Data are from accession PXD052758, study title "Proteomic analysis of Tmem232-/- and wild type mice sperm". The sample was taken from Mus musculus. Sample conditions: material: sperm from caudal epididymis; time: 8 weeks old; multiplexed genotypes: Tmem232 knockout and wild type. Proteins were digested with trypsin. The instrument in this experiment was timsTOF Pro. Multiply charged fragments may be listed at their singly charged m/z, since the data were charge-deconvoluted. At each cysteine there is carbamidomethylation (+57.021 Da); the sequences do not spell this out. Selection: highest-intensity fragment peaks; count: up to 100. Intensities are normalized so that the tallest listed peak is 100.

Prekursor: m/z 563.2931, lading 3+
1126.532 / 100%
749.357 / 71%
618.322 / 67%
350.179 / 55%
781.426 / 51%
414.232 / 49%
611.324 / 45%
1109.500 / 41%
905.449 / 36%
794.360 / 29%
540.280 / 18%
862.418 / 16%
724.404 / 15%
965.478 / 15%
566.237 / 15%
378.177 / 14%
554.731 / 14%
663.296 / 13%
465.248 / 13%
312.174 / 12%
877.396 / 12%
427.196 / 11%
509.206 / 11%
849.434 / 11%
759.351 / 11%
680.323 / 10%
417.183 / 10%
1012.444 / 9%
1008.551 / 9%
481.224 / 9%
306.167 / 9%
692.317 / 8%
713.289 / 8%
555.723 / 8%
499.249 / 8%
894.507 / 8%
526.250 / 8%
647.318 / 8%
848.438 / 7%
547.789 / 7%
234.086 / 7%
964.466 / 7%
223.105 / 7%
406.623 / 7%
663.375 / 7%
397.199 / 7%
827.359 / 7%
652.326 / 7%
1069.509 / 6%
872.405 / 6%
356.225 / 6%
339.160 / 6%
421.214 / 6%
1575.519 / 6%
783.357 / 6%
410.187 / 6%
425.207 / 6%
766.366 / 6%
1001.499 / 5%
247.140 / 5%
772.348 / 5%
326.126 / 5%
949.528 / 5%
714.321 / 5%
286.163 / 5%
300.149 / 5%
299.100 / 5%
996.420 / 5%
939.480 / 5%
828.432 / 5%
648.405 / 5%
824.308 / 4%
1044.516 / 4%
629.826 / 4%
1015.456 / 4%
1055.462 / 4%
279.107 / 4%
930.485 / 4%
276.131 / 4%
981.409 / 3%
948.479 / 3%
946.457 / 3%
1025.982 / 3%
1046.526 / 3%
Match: KATESYNLGIALDHR
Match probability: 0.99
Calculated monoisotopic mass: 1686.8689 Da; Bond coverage: 9 of 14; Taxon: Mus musculus; Measured neutral mass: 1686.857 Da; Order not fixed by the main ion series: K1-E4, S5-Y6, H14-R15
Matched peaks: {"312.174": "y2", "427.196": "y3", "540.280": "y4", "611.324": "y5", "306.167": "y5²⁺", "724.404": "y6", "781.426": "y7", "894.507": "y8", "1008.551": "y9", "629.826": "y11²⁺", "680.323": "b6", "794.360": "b7", "964.466": "b9", "499.249": "b5-H2O", "663.296": "b6-NH3", "946.457": "b9-H2O", "652.326": "a6", "766.366": "a7"}